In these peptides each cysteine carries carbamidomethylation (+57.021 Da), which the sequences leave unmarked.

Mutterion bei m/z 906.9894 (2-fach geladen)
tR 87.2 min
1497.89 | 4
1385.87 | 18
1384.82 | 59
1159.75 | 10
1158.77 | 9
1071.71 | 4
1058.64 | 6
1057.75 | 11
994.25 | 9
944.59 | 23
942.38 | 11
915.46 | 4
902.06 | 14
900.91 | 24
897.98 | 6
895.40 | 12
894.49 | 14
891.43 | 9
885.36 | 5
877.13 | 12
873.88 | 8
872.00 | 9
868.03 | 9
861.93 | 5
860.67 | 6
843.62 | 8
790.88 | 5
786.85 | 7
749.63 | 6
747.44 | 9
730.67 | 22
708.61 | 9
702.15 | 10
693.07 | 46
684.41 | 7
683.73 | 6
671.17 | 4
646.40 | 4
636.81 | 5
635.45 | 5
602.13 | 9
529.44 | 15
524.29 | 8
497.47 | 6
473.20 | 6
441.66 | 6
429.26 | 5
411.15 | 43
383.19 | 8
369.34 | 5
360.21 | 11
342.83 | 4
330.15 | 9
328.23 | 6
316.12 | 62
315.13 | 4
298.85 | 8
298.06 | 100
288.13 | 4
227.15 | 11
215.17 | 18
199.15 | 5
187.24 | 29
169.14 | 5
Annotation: 360.21 (y3 +ANR), 473.20 (y4 +L), 602.13 (y5 +E), 730.67 (y6 +Q), 843.62 (y7 +I), 944.59 (y8 +T), 1057.75 (y9 +I), 529.44 (y9++), 1158.77 (y10 +T), 1384.82 (y12 +PE), 693.07 (y12++), 1497.89 (y13 +I), 749.63 (y13++), 215.17 (b2 +DV), 316.12 (b3 +T), 429.26 (b4 +I), 635.45 (y11-H2O++), 298.06 (b3-H2O), 411.15 (b4-H2O), 187.24 (a2), 288.13 (a3), 897.98 (prec-H2O++), 1058.64 (y9 iso1), 1385.87 (y12 iso1)
Top candidate: DVTIPETITIQELANR
Confidence in the match: very strong
Modified residues: none; Theoretical neutral mass: 1811.9629 Da; Error: +0.7 ppm; Backbone bonds with an ion: 11 of 15; Observed mass: 1811.964 Da

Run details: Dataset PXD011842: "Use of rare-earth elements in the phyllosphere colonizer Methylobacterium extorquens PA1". The sample was obtained from Methylorubrum extorquens PA1. The sample: strain: PA1; material: bacterial cells; setting: in planta (Arabidopsis thaliana phyllosphere). Digestion protease: trypsin. Instrument: Orbitrap Fusion (fragmentation by HCD). The fragment scans are low resolution (about ±0.5 m/z).